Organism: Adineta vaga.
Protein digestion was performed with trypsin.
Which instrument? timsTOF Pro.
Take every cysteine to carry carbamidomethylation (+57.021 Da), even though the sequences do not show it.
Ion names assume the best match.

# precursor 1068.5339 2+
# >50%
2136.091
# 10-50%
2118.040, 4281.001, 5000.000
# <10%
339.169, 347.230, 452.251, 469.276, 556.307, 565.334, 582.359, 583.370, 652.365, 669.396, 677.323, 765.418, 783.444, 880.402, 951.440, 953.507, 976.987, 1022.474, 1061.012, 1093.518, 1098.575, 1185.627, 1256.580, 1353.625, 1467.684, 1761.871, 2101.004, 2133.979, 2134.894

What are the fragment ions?
- 339.17: b3-NH3
- 347.23: y3
- 452.25: b4-NH3
- 469.28: b4
- 565.33: b5-NH3
- 582.36: b5
- 652.37: b6-NH3
- 669.40: b6
- 677.32: y12²⁺
- 765.42: b7-H2O
- 783.44: b7
- 880.40: y7
- 951.44: y8
- 1022.47: y9
- 1093.52: y10
- 1185.63: b11
- 1256.58: y11
- 1353.63: y12
- 1467.68: y13

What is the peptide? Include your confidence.
QQVLLSNPYAAACNQMLSK (confidence 99%)

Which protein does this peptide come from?
Tetratricopeptide repeat containing protein (B3G401), residues 155 to 173; it is shared, with other genes numbering 6.

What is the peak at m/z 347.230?
What appears at m/z 347.230 is y3, namely the last 3 residues (LSK), charge 1+.